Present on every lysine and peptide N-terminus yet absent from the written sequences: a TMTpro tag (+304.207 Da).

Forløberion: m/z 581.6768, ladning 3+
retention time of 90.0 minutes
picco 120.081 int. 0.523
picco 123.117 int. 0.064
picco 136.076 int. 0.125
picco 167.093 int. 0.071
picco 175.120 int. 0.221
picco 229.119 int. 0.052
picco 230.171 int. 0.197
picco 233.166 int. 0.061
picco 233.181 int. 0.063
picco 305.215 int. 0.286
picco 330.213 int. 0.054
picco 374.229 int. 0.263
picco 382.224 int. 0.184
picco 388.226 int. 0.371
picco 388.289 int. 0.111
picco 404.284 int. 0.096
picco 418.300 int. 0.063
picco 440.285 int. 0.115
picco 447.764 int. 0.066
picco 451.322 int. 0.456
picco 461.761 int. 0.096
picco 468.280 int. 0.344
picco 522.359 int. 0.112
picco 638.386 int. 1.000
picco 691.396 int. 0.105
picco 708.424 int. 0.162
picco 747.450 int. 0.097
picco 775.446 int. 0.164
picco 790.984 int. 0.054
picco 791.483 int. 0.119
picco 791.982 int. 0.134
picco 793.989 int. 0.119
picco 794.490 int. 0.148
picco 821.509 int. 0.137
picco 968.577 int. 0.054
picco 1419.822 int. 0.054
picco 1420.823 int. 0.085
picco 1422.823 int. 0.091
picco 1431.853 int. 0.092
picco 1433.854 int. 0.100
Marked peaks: 451.32 = y1 +K, 708.42 = y3 +QE, 821.51 = y4 +L, 968.58 = y5 +F, 468.28 = b1 +Y, 638.39 = b3 +LG, 775.45 = b4 +H, 388.23 = b4^2, 461.76 = b5^2 +F, 691.40 = y3-17, 440.29 = a1, 747.45 = a4, 120.08 = immonium F, 136.08 = immonium Y, 305.22 = cleaved tag
Sequences that fit:
  YLGHFLQEK 0.99
Modifications: only the fixed ones; Precursor mass error: +4.2 ppm; Source protein: Autophagy-related protein 2 homolog B (Atg2b, Q80XK6); Species: Mus musculus

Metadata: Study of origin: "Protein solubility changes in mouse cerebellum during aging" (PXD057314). The analysed material came from Mus musculus. Experimental condition: run type: fraction series; material: cerebellum; fraction: 30. Cleaved with trypsin. How were the spectra acquired? On Orbitrap Exploris 480, using HCD.